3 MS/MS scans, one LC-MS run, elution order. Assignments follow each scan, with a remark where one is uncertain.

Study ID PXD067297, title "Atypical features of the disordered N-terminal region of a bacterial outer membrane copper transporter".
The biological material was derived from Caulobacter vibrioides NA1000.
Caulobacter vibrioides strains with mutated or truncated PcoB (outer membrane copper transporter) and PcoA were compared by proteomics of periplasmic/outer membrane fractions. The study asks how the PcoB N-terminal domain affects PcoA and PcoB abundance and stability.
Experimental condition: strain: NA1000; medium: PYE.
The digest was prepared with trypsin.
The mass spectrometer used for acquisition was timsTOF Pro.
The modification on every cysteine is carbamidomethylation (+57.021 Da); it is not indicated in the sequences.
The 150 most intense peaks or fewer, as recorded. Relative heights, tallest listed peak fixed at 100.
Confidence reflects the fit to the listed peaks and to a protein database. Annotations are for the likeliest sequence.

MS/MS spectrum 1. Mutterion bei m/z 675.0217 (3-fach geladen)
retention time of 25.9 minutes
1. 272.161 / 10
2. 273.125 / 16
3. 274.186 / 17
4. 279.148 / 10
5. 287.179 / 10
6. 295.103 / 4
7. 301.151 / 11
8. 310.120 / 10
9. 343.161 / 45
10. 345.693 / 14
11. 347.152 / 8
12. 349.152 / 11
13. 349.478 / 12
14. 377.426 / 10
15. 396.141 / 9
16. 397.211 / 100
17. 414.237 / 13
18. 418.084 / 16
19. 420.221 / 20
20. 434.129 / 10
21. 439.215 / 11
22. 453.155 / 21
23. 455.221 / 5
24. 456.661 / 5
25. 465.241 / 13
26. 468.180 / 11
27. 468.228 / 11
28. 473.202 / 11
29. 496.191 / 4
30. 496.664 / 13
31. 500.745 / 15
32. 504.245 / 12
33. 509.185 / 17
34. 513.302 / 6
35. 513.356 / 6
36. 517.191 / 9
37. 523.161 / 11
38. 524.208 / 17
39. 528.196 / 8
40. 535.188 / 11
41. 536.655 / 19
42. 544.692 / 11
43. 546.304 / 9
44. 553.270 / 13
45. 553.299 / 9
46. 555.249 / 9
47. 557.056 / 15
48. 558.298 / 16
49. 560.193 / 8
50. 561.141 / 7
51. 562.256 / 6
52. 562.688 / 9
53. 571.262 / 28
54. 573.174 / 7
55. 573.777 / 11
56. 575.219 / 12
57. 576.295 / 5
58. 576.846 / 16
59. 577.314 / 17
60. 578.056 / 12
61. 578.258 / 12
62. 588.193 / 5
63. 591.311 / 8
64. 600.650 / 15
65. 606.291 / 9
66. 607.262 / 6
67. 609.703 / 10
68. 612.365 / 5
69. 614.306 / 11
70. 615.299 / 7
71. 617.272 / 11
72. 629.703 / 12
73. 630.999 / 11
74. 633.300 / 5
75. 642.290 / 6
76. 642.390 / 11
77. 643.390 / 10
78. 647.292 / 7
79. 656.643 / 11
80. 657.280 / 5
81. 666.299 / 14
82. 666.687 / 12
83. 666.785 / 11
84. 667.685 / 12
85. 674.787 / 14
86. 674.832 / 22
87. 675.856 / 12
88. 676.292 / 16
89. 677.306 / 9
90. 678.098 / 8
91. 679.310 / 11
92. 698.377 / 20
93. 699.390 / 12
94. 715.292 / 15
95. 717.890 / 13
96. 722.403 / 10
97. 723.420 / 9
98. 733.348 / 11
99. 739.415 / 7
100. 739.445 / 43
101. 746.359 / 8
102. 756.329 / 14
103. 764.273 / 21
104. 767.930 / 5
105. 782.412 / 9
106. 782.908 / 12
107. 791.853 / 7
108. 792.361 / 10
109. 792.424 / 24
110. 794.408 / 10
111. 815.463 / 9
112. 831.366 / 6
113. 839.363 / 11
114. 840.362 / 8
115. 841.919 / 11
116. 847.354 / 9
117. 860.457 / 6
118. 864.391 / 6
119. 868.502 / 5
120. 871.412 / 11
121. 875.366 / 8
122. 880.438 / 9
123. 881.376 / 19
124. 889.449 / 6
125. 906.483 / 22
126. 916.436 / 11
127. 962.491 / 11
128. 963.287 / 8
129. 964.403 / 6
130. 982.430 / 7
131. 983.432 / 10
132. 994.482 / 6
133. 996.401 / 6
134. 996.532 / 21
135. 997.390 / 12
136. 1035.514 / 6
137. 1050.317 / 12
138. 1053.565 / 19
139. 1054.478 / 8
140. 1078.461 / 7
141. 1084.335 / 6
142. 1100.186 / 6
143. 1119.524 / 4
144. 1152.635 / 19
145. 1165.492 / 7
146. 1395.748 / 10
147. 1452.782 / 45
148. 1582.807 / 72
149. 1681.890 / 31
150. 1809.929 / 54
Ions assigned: 513.356: y4 | 642.390: y5 | 739.445: y6 | 996.532: y8 | 1053.565: y9 | 1152.635: y10 | 1395.748: y13 | 698.377: y13++ | 1452.782: y14 | 1809.929: y17 | 962.491: y18++ | 343.161: b3 | 571.262: b5 | 871.412: b9 | 717.890: y14-H2O++ | 782.412: y15-H2O++ | 782.908: y15-NH3++ | 553.270: b5-H2O | 301.151: internal-GSGV
Hits:
1) VNEVEGSGVVGEQPELKPR: 99%
Theoretical neutral mass: 2022.0382 Da
Backbone bonds with an ion: 11 of 18
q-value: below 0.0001
Precursor neutral mass: 2022.043 Da

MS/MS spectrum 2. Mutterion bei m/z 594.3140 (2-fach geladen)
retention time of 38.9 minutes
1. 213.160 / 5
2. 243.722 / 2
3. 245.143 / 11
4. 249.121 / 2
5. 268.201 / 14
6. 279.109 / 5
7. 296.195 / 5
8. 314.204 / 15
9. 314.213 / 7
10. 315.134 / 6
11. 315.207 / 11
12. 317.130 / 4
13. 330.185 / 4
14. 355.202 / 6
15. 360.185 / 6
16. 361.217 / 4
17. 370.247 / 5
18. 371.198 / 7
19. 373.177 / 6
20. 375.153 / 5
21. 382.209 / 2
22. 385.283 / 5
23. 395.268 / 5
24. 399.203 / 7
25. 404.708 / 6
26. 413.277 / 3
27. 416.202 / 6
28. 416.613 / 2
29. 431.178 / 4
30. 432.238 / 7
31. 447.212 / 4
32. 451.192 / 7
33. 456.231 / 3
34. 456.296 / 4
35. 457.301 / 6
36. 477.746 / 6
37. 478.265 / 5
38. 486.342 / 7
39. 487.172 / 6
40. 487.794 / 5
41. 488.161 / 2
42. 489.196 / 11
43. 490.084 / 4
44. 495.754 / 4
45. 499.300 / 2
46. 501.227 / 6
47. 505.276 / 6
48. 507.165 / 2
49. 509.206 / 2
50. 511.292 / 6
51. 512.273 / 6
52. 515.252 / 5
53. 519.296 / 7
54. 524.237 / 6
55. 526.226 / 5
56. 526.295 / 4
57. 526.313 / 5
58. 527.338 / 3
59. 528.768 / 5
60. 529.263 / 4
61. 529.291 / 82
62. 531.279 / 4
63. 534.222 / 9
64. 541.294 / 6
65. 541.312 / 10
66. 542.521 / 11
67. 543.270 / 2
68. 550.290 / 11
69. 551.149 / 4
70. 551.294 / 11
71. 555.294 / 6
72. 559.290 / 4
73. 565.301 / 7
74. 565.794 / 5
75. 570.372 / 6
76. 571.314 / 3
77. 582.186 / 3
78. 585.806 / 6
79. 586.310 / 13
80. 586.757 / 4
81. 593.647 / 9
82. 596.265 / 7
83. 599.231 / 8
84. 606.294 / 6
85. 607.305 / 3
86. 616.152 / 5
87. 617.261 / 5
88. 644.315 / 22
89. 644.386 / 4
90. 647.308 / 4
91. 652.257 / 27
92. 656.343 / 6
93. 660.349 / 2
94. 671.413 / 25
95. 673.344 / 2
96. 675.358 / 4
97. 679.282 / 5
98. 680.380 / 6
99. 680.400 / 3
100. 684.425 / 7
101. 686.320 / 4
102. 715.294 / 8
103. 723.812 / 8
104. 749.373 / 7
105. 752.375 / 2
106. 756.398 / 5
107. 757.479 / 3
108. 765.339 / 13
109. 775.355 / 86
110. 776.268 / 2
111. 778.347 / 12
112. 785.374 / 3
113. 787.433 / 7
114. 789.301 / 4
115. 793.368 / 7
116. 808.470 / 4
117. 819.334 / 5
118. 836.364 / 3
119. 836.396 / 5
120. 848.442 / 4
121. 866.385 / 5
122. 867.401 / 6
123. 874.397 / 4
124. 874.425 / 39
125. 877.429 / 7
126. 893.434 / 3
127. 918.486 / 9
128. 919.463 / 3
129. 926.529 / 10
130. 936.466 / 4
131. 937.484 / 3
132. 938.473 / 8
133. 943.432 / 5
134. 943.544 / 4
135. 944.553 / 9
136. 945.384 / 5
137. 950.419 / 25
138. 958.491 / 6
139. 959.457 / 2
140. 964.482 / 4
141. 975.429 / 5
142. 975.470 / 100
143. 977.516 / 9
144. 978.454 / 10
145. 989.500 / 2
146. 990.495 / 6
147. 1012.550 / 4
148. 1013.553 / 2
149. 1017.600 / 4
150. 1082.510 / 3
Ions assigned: 432.238: y3 | 529.291: y4 | 644.315: y5 | 775.355: y6 | 874.425: y7 | 975.470: y8 | 213.160: b2 | 314.204: b3 | 413.277: b4 | 756.398: b7 | 528.768: y9-H2O++ | 296.195: b3-H2O | 395.268: b4-H2O | 526.313: b5-H2O | 385.283: a4 | 585.806: precursor-NH3++
Hits:
1) LVTVMDPAWR: 50%
2) IVTVMDPAWR: 50%
Mass alone cannot separate the I and L versions.
Precursor neutral mass: 1186.613 Da

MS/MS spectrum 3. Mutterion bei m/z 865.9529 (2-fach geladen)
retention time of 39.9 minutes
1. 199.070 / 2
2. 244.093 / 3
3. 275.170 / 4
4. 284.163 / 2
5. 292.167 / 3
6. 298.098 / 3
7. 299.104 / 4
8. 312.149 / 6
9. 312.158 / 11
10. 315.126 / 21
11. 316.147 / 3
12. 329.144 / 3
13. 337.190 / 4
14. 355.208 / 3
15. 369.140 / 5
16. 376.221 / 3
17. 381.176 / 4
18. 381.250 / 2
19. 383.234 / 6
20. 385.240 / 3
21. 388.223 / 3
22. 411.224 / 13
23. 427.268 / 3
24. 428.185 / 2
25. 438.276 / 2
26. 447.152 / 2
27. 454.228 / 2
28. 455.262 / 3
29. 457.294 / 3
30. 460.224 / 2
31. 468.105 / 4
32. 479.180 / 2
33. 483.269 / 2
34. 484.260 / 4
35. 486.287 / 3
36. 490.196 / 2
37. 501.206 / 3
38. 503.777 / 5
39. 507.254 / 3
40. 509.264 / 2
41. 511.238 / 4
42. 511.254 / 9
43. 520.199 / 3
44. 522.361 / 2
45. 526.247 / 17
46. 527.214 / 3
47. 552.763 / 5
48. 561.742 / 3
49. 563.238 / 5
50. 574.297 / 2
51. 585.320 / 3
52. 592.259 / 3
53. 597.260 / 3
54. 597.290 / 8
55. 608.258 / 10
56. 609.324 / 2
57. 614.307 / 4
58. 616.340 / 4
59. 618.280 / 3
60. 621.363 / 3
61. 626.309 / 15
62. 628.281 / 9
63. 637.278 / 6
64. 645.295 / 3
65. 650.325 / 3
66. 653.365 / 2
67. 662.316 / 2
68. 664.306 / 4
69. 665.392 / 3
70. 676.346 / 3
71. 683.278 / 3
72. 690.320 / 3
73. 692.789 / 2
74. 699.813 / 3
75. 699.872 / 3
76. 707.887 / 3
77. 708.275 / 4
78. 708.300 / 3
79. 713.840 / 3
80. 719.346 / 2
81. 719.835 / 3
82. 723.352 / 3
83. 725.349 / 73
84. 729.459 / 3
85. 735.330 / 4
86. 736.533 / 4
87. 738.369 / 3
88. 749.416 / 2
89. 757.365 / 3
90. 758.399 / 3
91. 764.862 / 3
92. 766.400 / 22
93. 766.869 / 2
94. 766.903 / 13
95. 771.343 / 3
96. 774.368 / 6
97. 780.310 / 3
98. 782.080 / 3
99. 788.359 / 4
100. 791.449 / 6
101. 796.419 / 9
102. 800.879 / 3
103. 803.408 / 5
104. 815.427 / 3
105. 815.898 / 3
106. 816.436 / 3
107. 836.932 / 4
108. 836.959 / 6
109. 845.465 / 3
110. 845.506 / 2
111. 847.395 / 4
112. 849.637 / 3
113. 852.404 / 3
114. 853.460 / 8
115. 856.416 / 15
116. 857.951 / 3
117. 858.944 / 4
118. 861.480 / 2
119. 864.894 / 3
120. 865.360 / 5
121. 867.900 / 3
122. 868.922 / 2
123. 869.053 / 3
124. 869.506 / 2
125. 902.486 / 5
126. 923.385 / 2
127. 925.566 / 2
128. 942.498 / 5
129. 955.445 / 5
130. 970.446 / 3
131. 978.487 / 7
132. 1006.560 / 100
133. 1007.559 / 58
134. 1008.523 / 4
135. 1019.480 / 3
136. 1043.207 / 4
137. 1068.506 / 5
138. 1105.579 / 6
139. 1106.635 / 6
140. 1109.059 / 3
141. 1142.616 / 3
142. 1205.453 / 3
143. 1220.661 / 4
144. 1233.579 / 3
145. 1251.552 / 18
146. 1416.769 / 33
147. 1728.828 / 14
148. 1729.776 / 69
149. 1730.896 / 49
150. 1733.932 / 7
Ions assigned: 454.228: y4 | 626.309: y6 | 796.419: y8 | 455.262: y9++ | 1006.560: y10 | 503.777: y10++ | 1220.661: y12 | 1416.769: y14 | 766.400: y15++ | 315.126: b3 | 511.254: b5 | 725.349: b7 | 1105.579: b11 | 507.254: y5-H2O | 699.872: y14-H2O++ | 298.098: b3-NH3 | 608.258: b6-H2O | 1730.896: precursor | 381.250: internal-VPIA | 411.224: internal-PVDV | 621.363: internal-PVDVPI | 766.903: y15++ isotope | 1007.559: y10 isotope
Hits:
1) AQDPVDVPIAVTAYSGK: 90%
Theoretical neutral mass: 1729.8887 Da
Backbone bonds with an ion: 8 of 16
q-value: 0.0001
Precursor neutral mass: 1729.891 Da